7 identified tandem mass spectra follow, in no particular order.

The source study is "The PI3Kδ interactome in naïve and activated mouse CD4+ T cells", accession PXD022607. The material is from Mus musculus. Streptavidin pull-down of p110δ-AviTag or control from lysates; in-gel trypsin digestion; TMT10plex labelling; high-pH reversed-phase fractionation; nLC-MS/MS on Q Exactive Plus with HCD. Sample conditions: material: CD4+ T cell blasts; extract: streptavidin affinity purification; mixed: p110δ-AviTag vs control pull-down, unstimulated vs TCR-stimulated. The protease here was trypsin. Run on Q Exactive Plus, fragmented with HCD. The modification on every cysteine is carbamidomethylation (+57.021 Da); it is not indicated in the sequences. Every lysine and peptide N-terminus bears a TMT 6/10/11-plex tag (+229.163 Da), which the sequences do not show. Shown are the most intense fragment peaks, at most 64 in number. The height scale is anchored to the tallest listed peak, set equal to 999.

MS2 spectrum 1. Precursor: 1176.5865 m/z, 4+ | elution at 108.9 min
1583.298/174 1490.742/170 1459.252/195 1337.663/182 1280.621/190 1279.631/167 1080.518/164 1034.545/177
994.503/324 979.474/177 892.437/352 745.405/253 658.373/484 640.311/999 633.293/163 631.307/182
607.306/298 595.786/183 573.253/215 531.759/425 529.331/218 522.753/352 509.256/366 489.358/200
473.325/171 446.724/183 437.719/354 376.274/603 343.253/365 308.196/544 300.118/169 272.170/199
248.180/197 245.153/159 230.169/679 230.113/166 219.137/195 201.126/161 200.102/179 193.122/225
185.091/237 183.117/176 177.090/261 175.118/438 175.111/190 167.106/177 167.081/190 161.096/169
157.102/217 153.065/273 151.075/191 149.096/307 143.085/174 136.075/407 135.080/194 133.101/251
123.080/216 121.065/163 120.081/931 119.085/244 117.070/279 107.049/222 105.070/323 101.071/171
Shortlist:
1. LWESM(ox)STQAFLPSPPLPSDILTYTELVLDDQGQLVHM(ox)NR (confidence 90%)
PTMs: oxidation on M5 and oxidation on M37
Calculated monoisotopic mass: 4702.3502 Da
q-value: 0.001
Measured neutral mass: 4702.317 Da
Residues the ladder does not order: Q8-S13, P14-V35, H36-N38
Matched peaks:
1583.298/174[none] 1490.742/170[y26++] 1459.252/195[none] 1337.663/182[none] 1280.621/190[none] 1279.631/167[none] 1080.518/164[b7] 1034.545/177[y9-CH4SO]
994.503/324[none] 979.474/177[b6] 892.437/352[b5] 745.405/253[b4] 658.373/484[b3] 640.311/999[none] 633.293/163[none] 631.307/182[none]
607.306/298[PPLPSD internal] 595.786/183[none] 573.253/215[y4] 531.759/425[none] 529.331/218[b2] 522.753/352[none] 509.256/366[y4-CH4SO] 489.358/200[none]
473.325/171[none] 446.724/183[none] 437.719/354[none] 376.274/603[none] 343.253/365[b1] 308.196/544[PPL internal] 300.118/169[PSD internal] 272.170/199[none]
248.180/197[none] 245.153/159[none] 230.169/679[whole tag] 230.113/166[none] 219.137/195[none] 201.126/161[none] 200.102/179[none] 193.122/225[none]
185.091/237[none] 183.117/176[none] 177.090/261[none] 175.118/438[y1] 175.111/190[none] 167.106/177[none] 167.081/190[none] 161.096/169[none]
157.102/217[none] 153.065/273[none] 151.075/191[none] 149.096/307[none] 143.085/174[none] 136.075/407[immonium Y] 135.080/194[none] 133.101/251[none]
123.080/216[none] 121.065/163[none] 120.081/931[immonium F] 119.085/244[none] 117.070/279[none] 107.049/222[none] 105.070/323[none] 101.071/171[immonium Q]

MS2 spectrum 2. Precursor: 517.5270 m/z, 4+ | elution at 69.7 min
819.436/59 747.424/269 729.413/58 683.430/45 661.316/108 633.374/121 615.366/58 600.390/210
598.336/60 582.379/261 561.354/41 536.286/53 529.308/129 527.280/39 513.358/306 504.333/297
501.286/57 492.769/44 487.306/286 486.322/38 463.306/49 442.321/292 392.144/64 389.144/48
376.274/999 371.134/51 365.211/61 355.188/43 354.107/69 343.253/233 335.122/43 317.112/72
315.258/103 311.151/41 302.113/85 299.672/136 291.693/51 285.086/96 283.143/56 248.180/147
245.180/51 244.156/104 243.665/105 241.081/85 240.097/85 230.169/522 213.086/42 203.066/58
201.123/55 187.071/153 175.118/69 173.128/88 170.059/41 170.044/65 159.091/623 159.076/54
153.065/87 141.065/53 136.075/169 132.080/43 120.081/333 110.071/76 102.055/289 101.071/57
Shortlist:
1. IVASM(ox)WDSLGEEQK (confidence 99%)
PTMs: oxidation on M5
Calculated monoisotopic mass: 2066.0760 Da
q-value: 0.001
Measured neutral mass: 2066.079 Da
Residues the ladder does not order: W6-L9, G10-E11
Matched peaks:
819.436/59[y5] 747.424/269[b5] 729.413/58[b5-H2O] 683.430/45[b5-CH4SO] 661.316/108[none] 633.374/121[y3] 615.366/58[y3-H2O] 600.390/210[b4]
598.336/60[none] 582.379/261[b4-H2O] 561.354/41[none] 536.286/53[none] 529.308/129[none] 527.280/39[none] 513.358/306[b3] 504.333/297[y2]
501.286/57[none] 492.769/44[none] 487.306/286[y2-NH3] 486.322/38[y2-H2O] 463.306/49[none] 442.321/292[b2] 392.144/64[none] 389.144/48[WDS internal]
376.274/999[y1] 371.134/51[WDS-H2O internal] 365.211/61[none] 355.188/43[none] 354.107/69[none] 343.253/233[b1] 335.122/43[none] 317.112/72[none]
315.258/103[a1] 311.151/41[none] 302.113/85[WD internal] 299.672/136[none] 291.693/51[none] 285.086/96[none] 283.143/56[none] 248.180/147[none]
245.180/51[none] 244.156/104[y2-NH3++] 243.665/105[none] 241.081/85[none] 240.097/85[none] 230.169/522[whole tag] 213.086/42[none] 203.066/58[DS internal]
201.123/55[SL internal] 187.071/153[GE internal] 175.118/69[none] 173.128/88[SL-CO internal] 170.059/41[none] 170.044/65[none] 159.091/623[immonium W] 159.076/54[AS internal]
153.065/87[none] 141.065/53[AS-H2O internal] 136.075/169[none] 132.080/43[none] 120.081/333[none] 110.071/76[none] 102.055/289[immonium E] 101.071/57[immonium Q]

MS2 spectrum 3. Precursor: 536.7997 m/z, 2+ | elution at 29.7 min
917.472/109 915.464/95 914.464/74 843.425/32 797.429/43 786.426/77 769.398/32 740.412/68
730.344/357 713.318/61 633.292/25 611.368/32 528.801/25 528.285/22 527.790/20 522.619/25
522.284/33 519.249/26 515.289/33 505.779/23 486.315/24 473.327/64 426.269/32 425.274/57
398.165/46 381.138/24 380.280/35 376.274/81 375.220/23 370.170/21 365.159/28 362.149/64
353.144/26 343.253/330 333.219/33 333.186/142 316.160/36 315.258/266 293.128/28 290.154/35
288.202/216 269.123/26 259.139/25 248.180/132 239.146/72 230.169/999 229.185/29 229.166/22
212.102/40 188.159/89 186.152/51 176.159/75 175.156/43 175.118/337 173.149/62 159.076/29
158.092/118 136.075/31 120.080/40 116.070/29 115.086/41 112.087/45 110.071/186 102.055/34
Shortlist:
1. LPNGEGTR (confidence 99%)
PTMs: only the fixed ones
Calculated monoisotopic mass: 1071.5876 Da
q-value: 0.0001
Measured neutral mass: 1071.585 Da
Residues the ladder does not order: none
Matched peaks:
917.472/109[none] 915.464/95[none] 914.464/74[none] 843.425/32[none] 797.429/43[b6] 786.426/77[none] 769.398/32[none] 740.412/68[b5]
730.344/357[y7] 713.318/61[y7-NH3] 633.292/25[y6] 611.368/32[b4] 528.801/25[none] 528.285/22[precursor-NH3++] 527.790/20[precursor-H2O++] 522.619/25[none]
522.284/33[none] 519.249/26[y5] 515.289/33[none] 505.779/23[none] 486.315/24[none] 473.327/64[none] 426.269/32[none] 425.274/57[none]
398.165/46[PNGE internal] 381.138/24[none] 380.280/35[none] 376.274/81[none] 375.220/23[none] 370.170/21[none] 365.159/28[none] 362.149/64[none]
353.144/26[none] 343.253/330[b1] 333.219/33[none] 333.186/142[y3] 316.160/36[y3-NH3] 315.258/266[a1] 293.128/28[none] 290.154/35[none]
288.202/216[none] 269.123/26[PNG internal] 259.139/25[y2-NH3] 248.180/132[none] 239.146/72[none] 230.169/999[whole tag] 229.185/29[none] 229.166/22[none]
212.102/40[none] 188.159/89[none] 186.152/51[none] 176.159/75[none] 175.156/43[none] 175.118/337[y1] 173.149/62[none] 159.076/29[none]
158.092/118[y1-NH3] 136.075/31[none] 120.080/40[none] 116.070/29[none] 115.086/41[none] 112.087/45[immonium R-NH3] 110.071/186[none] 102.055/34[immonium E]

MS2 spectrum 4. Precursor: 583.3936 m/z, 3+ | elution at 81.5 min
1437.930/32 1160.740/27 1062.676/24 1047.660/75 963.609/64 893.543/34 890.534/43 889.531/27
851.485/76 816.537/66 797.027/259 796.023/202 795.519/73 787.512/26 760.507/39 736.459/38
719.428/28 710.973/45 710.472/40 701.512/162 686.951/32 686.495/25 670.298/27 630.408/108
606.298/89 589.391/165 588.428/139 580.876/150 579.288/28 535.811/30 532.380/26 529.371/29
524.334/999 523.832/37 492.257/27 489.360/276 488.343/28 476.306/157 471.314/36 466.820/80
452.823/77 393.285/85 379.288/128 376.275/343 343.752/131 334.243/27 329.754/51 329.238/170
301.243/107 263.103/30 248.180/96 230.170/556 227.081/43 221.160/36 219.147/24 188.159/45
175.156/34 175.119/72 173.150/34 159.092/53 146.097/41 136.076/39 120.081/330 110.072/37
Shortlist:
1. VKVFDIVLK (confidence 99%)
PTMs: only the fixed ones
Calculated monoisotopic mass: 1747.1580 Da
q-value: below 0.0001
Measured neutral mass: 1747.159 Da
Residues the ladder does not order: none
Matched peaks:
1437.930/32[none] 1160.740/27[b6] 1062.676/24[y7] 1047.660/75[b5] 963.609/64[y6] 893.543/34[none] 890.534/43[none] 889.531/27[none]
851.485/76[none] 816.537/66[y5] 797.027/259[none] 796.023/202[none] 795.519/73[none] 787.512/26[none] 760.507/39[none] 736.459/38[none]
719.428/28[KVFD internal] 710.973/45[y8++ 13C] 710.472/40[y8++] 701.512/162[y4] 686.951/32[b8++] 686.495/25[b2] 670.298/27[none] 630.408/108[b7++]
606.298/89[none] 589.391/165[none] 588.428/139[y3] 580.876/150[b6++] 579.288/28[none] 535.811/30[none] 532.380/26[none] 529.371/29[none]
524.334/999[b5++] 523.832/37[none] 492.257/27[none] 489.360/276[y2] 488.343/28[none] 476.306/157[none] 471.314/36[none] 466.820/80[b4++]
452.823/77[none] 393.285/85[b3++] 379.288/128[none] 376.275/343[y1] 343.752/131[b2++] 334.243/27[none] 329.754/51[none] 329.238/170[b1]
301.243/107[a1] 263.103/30[FD internal] 248.180/96[none] 230.170/556[whole tag] 227.081/43[none] 221.160/36[none] 219.147/24[none] 188.159/45[none]
175.156/34[none] 175.119/72[none] 173.150/34[none] 159.092/53[none] 146.097/41[none] 136.076/39[none] 120.081/330[immonium F] 110.072/37[none]

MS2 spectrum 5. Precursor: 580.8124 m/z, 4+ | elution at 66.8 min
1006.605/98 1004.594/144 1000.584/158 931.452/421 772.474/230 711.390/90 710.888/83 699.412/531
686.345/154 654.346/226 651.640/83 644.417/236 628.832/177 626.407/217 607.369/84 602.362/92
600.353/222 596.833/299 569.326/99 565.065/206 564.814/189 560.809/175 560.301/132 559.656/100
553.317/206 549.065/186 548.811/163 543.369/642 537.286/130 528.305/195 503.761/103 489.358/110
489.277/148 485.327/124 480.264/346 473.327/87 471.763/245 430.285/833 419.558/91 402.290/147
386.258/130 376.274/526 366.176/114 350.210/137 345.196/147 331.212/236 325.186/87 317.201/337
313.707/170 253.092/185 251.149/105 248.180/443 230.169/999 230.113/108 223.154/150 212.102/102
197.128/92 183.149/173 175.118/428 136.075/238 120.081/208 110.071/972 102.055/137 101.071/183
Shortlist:
1. SILTQIDHIM(ox)M(ox)DKER (confidence 99%)
PTMs: oxidation on M10 and oxidation on M11
Calculated monoisotopic mass: 2319.2332 Da
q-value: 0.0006
Measured neutral mass: 2319.220 Da
Residues the ladder does not order: I6-D7, I9-D12, K13-E14
Matched peaks:
1006.605/98[none] 1004.594/144[none] 1000.584/158[b7] 931.452/421[none] 772.474/230[b5] 711.390/90[none] 710.888/83[none] 699.412/531[none]
686.345/154[none] 654.346/226[none] 651.640/83[none] 644.417/236[b4] 628.832/177[none] 626.407/217[b4-H2O] 607.369/84[none] 602.362/92[none]
600.353/222[none] 596.833/299[none] 569.326/99[b8++] 565.065/206[precursor-CH4SO++++ 13C] 564.814/189[precursor-CH4SO++++] 560.809/175[b8-NH3++] 560.301/132[none] 559.656/100[none]
553.317/206[none] 549.065/186[none] 548.811/163[none] 543.369/642[b3] 537.286/130[none] 528.305/195[none] 503.761/103[none] 489.358/110[none]
489.277/148[none] 485.327/124[none] 480.264/346[none] 473.327/87[none] 471.763/245[none] 430.285/833[b2] 419.558/91[none] 402.290/147[a2]
386.258/130[none] 376.274/526[none] 366.176/114[IDH internal] 350.210/137[none] 345.196/147[none] 331.212/236[y3++] 325.186/87[none] 317.201/337[b1]
313.707/170[none] 253.092/185[none] 251.149/105[none] 248.180/443[none] 230.169/999[whole tag] 230.113/108[none] 223.154/150[none] 212.102/102[none]
197.128/92[none] 183.149/173[none] 175.118/428[y1] 136.075/238[none] 120.081/208[none] 110.071/972[immonium H] 102.055/137[immonium E] 101.071/183[immonium Q]

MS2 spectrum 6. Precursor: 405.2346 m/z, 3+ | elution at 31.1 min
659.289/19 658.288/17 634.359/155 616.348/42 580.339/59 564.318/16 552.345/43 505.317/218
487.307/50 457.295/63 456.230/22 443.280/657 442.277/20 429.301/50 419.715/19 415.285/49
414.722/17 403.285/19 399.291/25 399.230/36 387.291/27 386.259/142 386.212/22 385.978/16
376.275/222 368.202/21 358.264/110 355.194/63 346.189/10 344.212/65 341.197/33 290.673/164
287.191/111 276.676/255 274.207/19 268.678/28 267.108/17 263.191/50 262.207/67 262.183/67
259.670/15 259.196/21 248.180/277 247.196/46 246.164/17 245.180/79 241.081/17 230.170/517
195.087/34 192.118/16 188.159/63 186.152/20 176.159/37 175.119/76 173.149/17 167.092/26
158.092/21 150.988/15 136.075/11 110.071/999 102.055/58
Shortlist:
1. GVGHEEK (confidence 99%)
PTMs: only the fixed ones
Calculated monoisotopic mass: 1212.6868 Da
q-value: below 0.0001
Measured neutral mass: 1212.682 Da
Residues the ladder does not order: none
Matched peaks:
659.289/19[none] 658.288/17[none] 634.359/155[y3] 616.348/42[y3-H2O] 580.339/59[b4] 564.318/16[none] 552.345/43[a4] 505.317/218[y2]
487.307/50[y2-H2O] 457.295/63[none] 456.230/22[none] 443.280/657[b3] 442.277/20[none] 429.301/50[none] 419.715/19[b6++] 415.285/49[a3]
414.722/17[y5++] 403.285/19[none] 399.291/25[none] 399.230/36[precursor-H2O+++] 387.291/27[none] 386.259/142[b2] 386.212/22[y4++] 385.978/16[none]
376.275/222[y1] 368.202/21[none] 358.264/110[a2] 355.194/63[b5++] 346.189/10[b5-H2O++] 344.212/65[none] 341.197/33[none] 290.673/164[b4++]
287.191/111[b1] 276.676/255[none] 274.207/19[none] 268.678/28[none] 267.108/17[HE internal] 263.191/50[none] 262.207/67[none] 262.183/67[none]
259.670/15[none] 259.196/21[a1] 248.180/277[none] 247.196/46[none] 246.164/17[none] 245.180/79[none] 241.081/17[none] 230.170/517[whole tag]
195.087/34[GH internal] 192.118/16[none] 188.159/63[none] 186.152/20[none] 176.159/37[none] 175.119/76[none] 173.149/17[none] 167.092/26[GH-CO internal]
158.092/21[none] 150.988/15[none] 136.075/11[none] 110.071/999[immonium H] 102.055/58[immonium E]

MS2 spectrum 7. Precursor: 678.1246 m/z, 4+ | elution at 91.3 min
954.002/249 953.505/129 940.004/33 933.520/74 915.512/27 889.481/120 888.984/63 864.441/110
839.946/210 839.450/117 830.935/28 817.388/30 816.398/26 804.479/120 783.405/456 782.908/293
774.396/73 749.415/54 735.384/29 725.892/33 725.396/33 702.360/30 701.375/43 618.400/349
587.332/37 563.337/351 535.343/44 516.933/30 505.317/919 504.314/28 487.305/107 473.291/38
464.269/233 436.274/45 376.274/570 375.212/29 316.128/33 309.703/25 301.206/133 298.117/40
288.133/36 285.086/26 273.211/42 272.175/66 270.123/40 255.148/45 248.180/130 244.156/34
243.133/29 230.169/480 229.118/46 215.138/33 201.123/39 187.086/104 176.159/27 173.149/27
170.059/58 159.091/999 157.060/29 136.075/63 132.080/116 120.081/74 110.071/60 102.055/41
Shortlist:
1. AYVWDNNKDLVEWLEK (confidence 99%)
PTMs: only the fixed ones
Calculated monoisotopic mass: 2708.4782 Da
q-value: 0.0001
Measured neutral mass: 2708.469 Da
Residues the ladder does not order: N6-K8
Matched peaks:
954.002/249[b12++ 13C] 953.505/129[b12++] 940.004/33[none] 933.520/74[y5] 915.512/27[y5-H2O] 889.481/120[b11++ 13C] 888.984/63[b11++] 864.441/110[b5]
839.946/210[b10++ 13C] 839.450/117[b10++] 830.935/28[b10-NH3++] 817.388/30[none] 816.398/26[none] 804.479/120[y4] 783.405/456[b9++ 13C] 782.908/293[b9++]
774.396/73[b9-NH3++] 749.415/54[b4] 735.384/29[none] 725.892/33[b8++ 13C] 725.396/33[b8++] 702.360/30[none] 701.375/43[DNNK internal] 618.400/349[y3]
587.332/37[NKD internal] 563.337/351[b3] 535.343/44[a3] 516.933/30[none] 505.317/919[y2] 504.314/28[none] 487.305/107[y2-H2O] 473.291/38[KD internal]
464.269/233[b2] 436.274/45[a2] 376.274/570[y1] 375.212/29[none] 316.128/33[EW internal] 309.703/25[y3++] 301.206/133[b1] 298.117/40[EW-H2O internal]
288.133/36[EW-CO internal] 285.086/26[none] 273.211/42[a1] 272.175/66[none] 270.123/40[none] 255.148/45[none] 248.180/130[none] 244.156/34[y2-H2O++]
243.133/29[LE internal] 230.169/480[whole tag] 229.118/46[DL internal] 215.138/33[LE-CO internal] 201.123/39[DL-CO internal] 187.086/104[none] 176.159/27[none] 173.149/27[none]
170.059/58[none] 159.091/999[immonium W] 157.060/29[none] 136.075/63[immonium Y] 132.080/116[none] 120.081/74[none] 110.071/60[none] 102.055/41[immonium E]